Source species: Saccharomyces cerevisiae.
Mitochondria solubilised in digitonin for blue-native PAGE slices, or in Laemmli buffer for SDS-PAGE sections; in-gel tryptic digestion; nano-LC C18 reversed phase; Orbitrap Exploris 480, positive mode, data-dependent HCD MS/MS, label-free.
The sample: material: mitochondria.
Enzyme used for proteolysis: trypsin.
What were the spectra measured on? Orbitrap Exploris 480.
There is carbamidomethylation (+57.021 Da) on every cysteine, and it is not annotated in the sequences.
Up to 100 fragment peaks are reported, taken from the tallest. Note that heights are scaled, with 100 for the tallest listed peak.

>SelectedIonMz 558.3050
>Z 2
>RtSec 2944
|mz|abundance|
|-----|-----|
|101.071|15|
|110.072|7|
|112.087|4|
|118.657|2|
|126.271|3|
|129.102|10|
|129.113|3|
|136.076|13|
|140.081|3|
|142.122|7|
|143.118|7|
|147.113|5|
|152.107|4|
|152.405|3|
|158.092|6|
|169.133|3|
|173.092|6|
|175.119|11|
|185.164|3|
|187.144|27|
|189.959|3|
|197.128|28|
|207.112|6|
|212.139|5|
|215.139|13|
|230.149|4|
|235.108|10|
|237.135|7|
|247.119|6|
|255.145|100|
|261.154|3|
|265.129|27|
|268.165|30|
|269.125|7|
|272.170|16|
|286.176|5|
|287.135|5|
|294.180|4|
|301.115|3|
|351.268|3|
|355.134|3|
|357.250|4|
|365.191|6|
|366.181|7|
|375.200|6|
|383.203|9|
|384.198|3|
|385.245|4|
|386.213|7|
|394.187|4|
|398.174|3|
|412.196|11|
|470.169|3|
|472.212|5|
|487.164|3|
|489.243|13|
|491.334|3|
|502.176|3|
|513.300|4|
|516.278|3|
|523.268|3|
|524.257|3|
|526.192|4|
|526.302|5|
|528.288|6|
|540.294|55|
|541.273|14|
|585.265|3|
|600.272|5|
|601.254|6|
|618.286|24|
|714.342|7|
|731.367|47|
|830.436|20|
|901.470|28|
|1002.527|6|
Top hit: LTAVIENNNK
P(correct): 99%
Calculated monoisotopic mass: 1114.5982 Da
Explained intensity: 39%
Cleavages seen: 9 of 9
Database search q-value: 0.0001
From protein: Mitochondrial distribution and morphology protein 32 (MDM32, Q12171)
Protein positions: 354-363
Taxon: Saccharomyces cerevisiae
Order not fixed by the main ion series: none
Fragment assignments: 129.102 -> y1-H2O | 147.113 -> y1 | 187.144 -> a2 | 197.128 -> b2-H2O | 215.139 -> b2 | 261.154 -> y2 | 268.165 -> b3-H2O | 286.176 -> b3 | 357.250 -> a4 | 366.181 -> y6^2+ | 375.200 -> y3 | 385.245 -> b4 | 472.212 -> y4-NH3 | 489.243 -> y4 | 600.272 -> y5-H2O | 601.254 -> y5-NH3 | 618.286 -> y5 | 714.342 -> y6-NH3 | 731.367 -> y6 | 830.436 -> y7 | 901.470 -> y8 | 1002.527 -> y9